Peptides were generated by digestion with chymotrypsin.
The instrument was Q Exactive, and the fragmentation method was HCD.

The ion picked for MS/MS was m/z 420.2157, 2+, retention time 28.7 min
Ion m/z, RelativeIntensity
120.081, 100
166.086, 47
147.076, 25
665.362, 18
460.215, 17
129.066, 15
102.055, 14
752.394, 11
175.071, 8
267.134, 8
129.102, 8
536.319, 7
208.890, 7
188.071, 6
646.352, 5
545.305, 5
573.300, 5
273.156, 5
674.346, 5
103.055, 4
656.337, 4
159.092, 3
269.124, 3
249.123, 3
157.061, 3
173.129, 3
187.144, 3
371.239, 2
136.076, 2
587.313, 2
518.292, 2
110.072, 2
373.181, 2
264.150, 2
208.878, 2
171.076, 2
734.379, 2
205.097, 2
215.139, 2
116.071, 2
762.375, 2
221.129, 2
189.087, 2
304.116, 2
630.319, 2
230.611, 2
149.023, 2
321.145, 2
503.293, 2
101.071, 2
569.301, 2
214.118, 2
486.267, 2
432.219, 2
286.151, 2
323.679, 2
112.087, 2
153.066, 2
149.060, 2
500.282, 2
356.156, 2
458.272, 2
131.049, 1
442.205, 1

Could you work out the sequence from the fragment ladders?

The precursor, m/z 420.2157 with charge state 2+, has neutral mass 838.417 Da.

y series, reading in from the C-terminus, initial value water plus a proton (19.018):
y1 166.086: +147.068 = F
y2 267.134: +101.048 = T
y4 536.319: +269.185 = a gap that could be L/I + R
y5 665.362: +129.043 = E
y6 752.394: +87.032 = S
Going from the last y ion to the whole peptide (MH+): 87.03 = S

b fragments, read from the N-terminus, starting with one proton (1.007):
b2 175.071: +174.064 = possibly S + S
b3 304.116: +129.045 = E
b4 460.215: +156.099 = R
b5 573.300: +113.085 = L/I
b6 674.346: +101.046 = T
Interval from the last b ion to the full peptide (MH+ less H2O): 147.07 = F

Assigned peptide SSERITF, theoretical mass 838.418 Da. Telling L from I takes more than these masses.

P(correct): 0.99
Annotated peaks:
* 102.055 = Imm-E
* 112.087 = Imm-R-17
* 120.081 = Imm-F
* 147.076 = a2
* 157.061 = b2-18
* 166.086 = y1
* 175.071 = b2
* 187.144 = internal IT-28
* 215.139 = internal IT
* 230.611 = b4^2
* 249.123 = y2-18
* 267.134 = y2
* 286.151 = internal ER
* 304.116 = b3
* 371.239 = internal RIT
* 373.181 = internal SER
* 432.219 = a4
* 442.205 = b4-18
* 460.215 = b4
* 486.267 = internal SERI
* 500.282 = internal ERIT
* 536.319 = y4
* 545.305 = a5
* 573.300 = b5
* 646.352 = a6
* 656.337 = b6-18
* 665.362 = y5
* 674.346 = b6
* 734.379 = y6-18
* 752.394 = y6